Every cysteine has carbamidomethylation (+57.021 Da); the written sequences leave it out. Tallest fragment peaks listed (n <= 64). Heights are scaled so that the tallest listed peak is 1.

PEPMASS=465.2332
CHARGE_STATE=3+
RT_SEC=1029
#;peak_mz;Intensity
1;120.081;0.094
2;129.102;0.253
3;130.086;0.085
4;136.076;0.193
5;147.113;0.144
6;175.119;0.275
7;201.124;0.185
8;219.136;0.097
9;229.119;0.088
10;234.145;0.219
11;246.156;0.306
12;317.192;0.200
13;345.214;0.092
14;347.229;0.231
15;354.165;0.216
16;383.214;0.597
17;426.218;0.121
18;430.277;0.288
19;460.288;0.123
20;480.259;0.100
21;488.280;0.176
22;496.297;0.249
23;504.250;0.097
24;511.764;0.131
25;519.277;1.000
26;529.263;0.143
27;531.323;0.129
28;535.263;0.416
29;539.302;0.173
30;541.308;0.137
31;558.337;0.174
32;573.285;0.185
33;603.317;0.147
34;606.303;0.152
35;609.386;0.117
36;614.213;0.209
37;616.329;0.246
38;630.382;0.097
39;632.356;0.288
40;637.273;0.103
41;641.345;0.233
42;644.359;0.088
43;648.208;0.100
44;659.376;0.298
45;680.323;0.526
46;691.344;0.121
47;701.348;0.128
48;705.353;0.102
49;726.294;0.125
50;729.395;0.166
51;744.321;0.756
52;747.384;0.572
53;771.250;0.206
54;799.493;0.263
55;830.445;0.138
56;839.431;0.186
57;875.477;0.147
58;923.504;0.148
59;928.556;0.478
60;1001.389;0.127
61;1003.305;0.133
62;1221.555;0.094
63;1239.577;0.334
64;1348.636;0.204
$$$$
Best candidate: EELM[Oxidation]KDIGDLSK
Assignment confidence: near certain, 99%
Could also be: -
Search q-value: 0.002 | Source protein: Cyanobacterial aminoacyl-tRNA synthetase CAAD domain-containing protein (CHLRE_05g233950v5, A0A2K3DRS1)
Annotated peaks: 129.102 (y1-H2O+), 130.086 (y1-NH3+), 147.113 (y1+), 234.145 (y2+), 347.229 (y3+), 354.165 (b3-H2O+), 504.250 (internal-LM[Oxidation]KD), 511.764 (y9++), 519.277 (y5+), 632.356 (y6+), 744.321 (b6-H2O+), 747.384 (y7+), 875.477 (y8+)

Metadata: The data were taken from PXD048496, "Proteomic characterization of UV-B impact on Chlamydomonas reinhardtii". Sampled organism(s): Chlamydomonas reinhardtii. Experimental condition: material: cells, membrane-enriched pellet; treatment: control (UV-B blocked); time: 16 h; medium: High Salt Medium. The digest was prepared with trypsin. Mass spectrometer used: Q Exactive HF.